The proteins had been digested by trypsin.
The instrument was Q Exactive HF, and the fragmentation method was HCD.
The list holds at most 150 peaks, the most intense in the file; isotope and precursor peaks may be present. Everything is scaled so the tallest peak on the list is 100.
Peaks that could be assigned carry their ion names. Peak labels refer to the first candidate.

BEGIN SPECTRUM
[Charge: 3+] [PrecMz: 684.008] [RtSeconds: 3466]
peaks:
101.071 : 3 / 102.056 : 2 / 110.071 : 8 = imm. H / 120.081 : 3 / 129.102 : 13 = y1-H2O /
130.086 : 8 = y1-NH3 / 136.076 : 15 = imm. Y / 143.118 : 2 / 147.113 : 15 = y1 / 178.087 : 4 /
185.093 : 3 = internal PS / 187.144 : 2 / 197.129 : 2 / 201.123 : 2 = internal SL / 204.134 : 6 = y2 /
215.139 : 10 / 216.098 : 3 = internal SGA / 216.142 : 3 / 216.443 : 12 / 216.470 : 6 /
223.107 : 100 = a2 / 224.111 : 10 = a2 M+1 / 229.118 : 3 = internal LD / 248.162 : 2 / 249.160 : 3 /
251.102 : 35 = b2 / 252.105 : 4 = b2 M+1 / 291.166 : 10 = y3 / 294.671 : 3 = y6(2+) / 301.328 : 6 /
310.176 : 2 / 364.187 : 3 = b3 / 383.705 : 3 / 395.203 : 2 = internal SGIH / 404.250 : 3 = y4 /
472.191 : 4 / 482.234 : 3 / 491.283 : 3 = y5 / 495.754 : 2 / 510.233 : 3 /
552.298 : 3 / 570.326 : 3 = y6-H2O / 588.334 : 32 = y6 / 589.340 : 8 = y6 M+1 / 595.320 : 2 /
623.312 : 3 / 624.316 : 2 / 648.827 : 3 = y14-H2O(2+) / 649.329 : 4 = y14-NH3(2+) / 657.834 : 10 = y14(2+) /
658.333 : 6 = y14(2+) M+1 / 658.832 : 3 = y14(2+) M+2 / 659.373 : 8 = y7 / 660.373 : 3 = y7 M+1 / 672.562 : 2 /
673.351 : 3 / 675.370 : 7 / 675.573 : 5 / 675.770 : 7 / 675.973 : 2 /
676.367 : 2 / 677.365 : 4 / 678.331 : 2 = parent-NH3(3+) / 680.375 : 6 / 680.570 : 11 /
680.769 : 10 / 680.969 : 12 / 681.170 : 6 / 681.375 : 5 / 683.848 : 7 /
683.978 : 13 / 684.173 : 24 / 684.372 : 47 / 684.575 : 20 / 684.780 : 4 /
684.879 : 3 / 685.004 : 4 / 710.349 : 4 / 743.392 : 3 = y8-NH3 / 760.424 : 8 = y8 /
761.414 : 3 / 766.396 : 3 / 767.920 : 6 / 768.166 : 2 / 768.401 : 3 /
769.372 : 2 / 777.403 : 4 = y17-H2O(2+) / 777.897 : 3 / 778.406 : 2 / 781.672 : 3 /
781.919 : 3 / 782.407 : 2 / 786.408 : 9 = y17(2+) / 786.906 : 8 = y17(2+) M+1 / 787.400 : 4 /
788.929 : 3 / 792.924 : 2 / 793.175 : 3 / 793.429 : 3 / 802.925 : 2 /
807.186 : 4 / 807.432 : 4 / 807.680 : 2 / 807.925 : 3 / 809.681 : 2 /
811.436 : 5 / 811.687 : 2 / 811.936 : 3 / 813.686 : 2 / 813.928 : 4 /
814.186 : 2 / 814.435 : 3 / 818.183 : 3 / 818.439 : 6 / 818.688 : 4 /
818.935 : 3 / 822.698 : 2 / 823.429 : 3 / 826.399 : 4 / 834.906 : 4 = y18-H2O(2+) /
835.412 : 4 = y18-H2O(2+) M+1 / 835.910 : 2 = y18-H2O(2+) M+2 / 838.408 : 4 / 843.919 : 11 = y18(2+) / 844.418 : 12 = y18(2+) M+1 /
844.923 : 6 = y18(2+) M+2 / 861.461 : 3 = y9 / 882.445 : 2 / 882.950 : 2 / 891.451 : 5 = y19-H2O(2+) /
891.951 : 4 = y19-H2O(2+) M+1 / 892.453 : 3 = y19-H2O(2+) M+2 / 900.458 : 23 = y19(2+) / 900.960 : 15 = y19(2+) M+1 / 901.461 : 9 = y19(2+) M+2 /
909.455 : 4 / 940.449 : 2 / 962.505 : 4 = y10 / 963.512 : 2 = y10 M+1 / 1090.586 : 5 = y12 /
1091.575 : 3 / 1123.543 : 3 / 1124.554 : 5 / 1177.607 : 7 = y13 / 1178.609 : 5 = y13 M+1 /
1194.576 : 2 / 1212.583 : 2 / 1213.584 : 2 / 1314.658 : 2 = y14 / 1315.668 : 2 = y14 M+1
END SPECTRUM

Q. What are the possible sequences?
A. SYLDSGIHSGATTTAPSLSGK
Chance of being right: 99%